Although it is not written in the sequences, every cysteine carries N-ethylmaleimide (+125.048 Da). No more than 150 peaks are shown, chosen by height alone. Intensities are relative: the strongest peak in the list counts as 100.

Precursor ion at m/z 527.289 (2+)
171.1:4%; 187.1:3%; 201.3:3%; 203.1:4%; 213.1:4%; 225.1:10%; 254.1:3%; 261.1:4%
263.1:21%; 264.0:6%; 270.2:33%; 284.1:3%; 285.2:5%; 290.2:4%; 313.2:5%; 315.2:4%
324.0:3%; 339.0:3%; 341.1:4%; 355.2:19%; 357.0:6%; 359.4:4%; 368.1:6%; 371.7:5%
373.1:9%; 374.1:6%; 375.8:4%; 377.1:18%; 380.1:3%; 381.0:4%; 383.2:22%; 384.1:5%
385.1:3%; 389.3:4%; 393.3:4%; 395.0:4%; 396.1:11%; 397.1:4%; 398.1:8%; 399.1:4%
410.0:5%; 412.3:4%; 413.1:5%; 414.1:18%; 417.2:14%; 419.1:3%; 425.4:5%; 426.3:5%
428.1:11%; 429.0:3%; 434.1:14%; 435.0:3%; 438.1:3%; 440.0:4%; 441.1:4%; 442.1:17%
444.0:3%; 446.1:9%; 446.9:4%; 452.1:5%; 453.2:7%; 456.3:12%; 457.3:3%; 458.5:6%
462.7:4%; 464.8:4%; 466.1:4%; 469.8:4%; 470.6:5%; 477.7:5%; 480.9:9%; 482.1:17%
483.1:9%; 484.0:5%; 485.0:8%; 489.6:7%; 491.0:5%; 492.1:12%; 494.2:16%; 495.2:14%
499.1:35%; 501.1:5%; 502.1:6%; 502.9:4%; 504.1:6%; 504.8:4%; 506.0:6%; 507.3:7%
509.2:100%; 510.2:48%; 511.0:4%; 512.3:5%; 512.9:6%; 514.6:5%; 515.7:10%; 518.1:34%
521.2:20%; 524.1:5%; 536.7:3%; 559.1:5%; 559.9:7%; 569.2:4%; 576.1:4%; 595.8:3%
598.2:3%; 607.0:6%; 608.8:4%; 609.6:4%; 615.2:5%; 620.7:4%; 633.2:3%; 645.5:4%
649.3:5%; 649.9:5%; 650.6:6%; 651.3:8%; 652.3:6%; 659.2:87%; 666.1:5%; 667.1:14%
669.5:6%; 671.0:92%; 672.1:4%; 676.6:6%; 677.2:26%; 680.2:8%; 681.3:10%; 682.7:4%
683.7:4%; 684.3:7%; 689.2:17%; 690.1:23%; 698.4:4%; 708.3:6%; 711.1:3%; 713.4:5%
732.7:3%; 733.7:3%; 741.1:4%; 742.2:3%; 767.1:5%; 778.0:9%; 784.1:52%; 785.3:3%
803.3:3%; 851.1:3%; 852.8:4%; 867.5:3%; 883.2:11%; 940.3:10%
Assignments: 377.1 y3, 524.1 y4, 671.0 y5, 784.1 y6, 883.2 y7, 442.1 y7²⁺, 940.3 y8, 171.1 b2, 270.2 b3, 383.2 b4, 677.2 b6, 659.2 b6-H2O, 518.1 parent-H2O²⁺, 384.1 b4 isotope, 672.1 y5 isotope, 785.3 y6 isotope
Possible peptides:
  IGVIFFSDR - firm
Mods: none | Calculated mass: 1052.5655 Da | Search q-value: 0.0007 | Measured neutral mass: 1052.563 Da | Stretches of unproven order: S7-R9

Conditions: Peptides were produced with trypsin as the protease. These are CID spectra acquired on Orbitrap Fusion Lumos. Fragment masses are of low resolution, good to about 0.5 m/z.